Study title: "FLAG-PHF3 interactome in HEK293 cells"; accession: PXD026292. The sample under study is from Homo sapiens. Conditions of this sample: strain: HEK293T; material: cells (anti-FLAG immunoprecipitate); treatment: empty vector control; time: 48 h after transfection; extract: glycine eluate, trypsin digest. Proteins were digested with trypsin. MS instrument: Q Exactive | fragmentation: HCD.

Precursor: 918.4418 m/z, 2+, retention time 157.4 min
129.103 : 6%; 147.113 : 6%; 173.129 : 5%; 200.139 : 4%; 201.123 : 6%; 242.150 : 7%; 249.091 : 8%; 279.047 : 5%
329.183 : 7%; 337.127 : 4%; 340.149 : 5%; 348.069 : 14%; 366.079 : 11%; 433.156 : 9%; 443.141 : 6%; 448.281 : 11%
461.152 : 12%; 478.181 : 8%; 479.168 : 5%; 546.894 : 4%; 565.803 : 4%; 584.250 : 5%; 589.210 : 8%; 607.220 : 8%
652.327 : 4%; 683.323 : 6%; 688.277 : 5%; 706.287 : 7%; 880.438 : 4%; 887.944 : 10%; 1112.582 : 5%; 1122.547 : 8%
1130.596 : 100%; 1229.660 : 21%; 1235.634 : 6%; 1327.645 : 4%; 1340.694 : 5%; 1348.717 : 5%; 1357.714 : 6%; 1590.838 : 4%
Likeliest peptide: EC(mmts)SLQVPEDELVSTLK 0.90
Modified residues: methylthio (MMTS) blocking on C2; Monoisotopic mass: 1834.8693 Da; Precursor mass error: -0.1 ppm; Intensity explained: 75%; Bonds covered: 7 of 15; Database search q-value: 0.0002; From protein: Ubiquitin-like protein 4A (UBL4A, P11441); Residues: 12-27; Species: Homo sapiens
Fragment annotation: 129.103 is y1-H2O; 147.113 is y1; 173.129 is int SL-CO; 201.123 is int SL; 242.150 is int LQ; 279.047 is b2; 329.183 is int SLQ; 348.069 is b3-H2O; 366.079 is b3; 448.281 is y4; 461.152 is b4-H2O; 478.181 is int C(mmts)SLQ; 479.168 is b4; 565.803 is y10 2+; 589.210 is b5-H2O; 607.220 is b5; 683.323 is int PEDELV; 688.277 is b6-H2O; 706.287 is b6; 1112.582 is y10-H2O; 1130.596 is y10; 1229.660 is y11; 1340.694 is y12-NH3; 1357.714 is y12